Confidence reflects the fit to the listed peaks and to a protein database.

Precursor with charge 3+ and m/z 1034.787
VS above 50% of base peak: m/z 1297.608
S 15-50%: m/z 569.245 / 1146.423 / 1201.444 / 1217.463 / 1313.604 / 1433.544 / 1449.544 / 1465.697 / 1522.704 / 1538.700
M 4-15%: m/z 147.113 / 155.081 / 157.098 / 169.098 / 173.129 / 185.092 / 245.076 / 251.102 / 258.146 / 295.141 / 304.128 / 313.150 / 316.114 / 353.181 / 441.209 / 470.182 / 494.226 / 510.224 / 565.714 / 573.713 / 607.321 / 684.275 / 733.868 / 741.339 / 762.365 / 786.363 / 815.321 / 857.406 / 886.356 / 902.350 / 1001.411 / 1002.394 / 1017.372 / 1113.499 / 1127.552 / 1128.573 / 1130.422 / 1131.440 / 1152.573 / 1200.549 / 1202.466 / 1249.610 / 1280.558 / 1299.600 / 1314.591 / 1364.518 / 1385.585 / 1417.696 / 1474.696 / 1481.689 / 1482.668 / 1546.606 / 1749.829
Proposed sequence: NSMHVDM(ox)ADEAYSIGPAPSQQSYLSMEK
Conf.: probable, 95%
PTMs: oxidation on M7 | Theoretical neutral mass: 3101.3416 Da | Intensity explained: 55% | Bonds covered: 15 of 27 | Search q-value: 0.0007 | Protein match: Methylcrotonoyl-CoA carboxylase subunit alpha, mitochondrial (MCCC1, Q96RQ3) | Protein's organism: Homo sapiens
What each peak is: 1297.608 is y11 | 1522.704 is y14 | 1465.697 is y13 | 1449.544 is b13-H2O | 1217.463 is b11 | 1146.423 is b10 | 569.245 is b5 | 573.713 is b10++ | 1017.372 is b9 | 155.081 is int(GP) | 494.226 is y4 | 470.182 is b4 | 902.350 is b8 | 1200.549 is y10 | 441.209 is int(PSQQ) | 313.150 is int(PSQ) | 185.092 is int(PS) | 857.406 is y7 | 295.141 is int(PSQ-H2O) | 245.076 is int(DE) | 251.102 is int(YS) | 147.113 is y1 | 258.146 is y2-H2O | 607.321 is y5 | 169.098 is int(PA) | 157.098 is int(PS-CO) | 684.275 is b6 | 316.114 is int(ADE) | 353.181 is int(PAPS)

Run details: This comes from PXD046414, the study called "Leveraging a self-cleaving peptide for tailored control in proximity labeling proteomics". Origin (species): Homo sapiens. Sample conditions: material: cells; extract: streptavidin pull-down of biotinylated proteins. The protease here was trypsin. MS used: Q Exactive HF. Fragment m/z values are singly charged equivalents where a charge could be assigned, and as recorded otherwise.